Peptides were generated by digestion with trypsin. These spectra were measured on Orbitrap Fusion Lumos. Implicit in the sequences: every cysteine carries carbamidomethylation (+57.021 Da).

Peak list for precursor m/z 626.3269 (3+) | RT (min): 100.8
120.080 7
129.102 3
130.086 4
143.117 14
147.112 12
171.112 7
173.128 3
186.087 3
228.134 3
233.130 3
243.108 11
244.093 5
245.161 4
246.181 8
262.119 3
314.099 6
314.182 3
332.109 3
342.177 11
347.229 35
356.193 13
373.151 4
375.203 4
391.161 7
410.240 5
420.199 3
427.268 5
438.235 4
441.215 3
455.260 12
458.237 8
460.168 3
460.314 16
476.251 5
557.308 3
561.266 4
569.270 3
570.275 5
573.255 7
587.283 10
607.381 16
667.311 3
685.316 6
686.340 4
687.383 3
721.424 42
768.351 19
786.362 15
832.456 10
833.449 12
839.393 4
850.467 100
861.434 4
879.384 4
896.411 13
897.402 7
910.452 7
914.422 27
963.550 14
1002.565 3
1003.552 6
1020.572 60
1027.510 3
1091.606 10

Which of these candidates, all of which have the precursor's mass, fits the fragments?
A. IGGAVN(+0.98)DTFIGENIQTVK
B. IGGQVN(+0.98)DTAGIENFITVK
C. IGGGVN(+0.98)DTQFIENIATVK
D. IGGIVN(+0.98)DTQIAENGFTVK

IGGQVN(+0.98)DTAGIENFITVK, option B.

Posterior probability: 95%
Peak assignments: 147.112 (y1), 246.181 (y2), 347.229 (y3), 460.314 (y4), 607.381 (y5), 721.424 (y6), 850.467 (y7), 963.550 (y8), 1020.572 (y9), 1091.606 (y10), 171.112 (b2), 228.134 (b3), 356.193 (b4), 455.260 (b5), 685.316 (b7), 786.362 (b8), 914.422 (b10), 1027.510 (b11), 129.102 (y1-H2O), 130.086 (y1-NH3), 832.456 (y7-H2O), 1002.565 (y9-H2O), 1003.552 (y9-NH3), 438.235 (b5-NH3), 768.351 (b8-H2O), 839.393 (b9-H2O), 896.411 (b10-H2O), 897.402 (b10-NH3), 143.117 (a2), 427.268 (a5), 186.087 (internal GQ), 243.108 (internal GGQ), 244.093 (internal EN), 262.119 (internal NF), 314.099 (internal N(+0.98)DT-H2O), 332.109 (internal N(+0.98)DT), 342.177 (internal GGQV), 373.151 (internal ENF-H2O), 375.203 (internal NFI), 391.161 (internal ENF), 476.251 (internal NFIT), 120.080 (F immonium)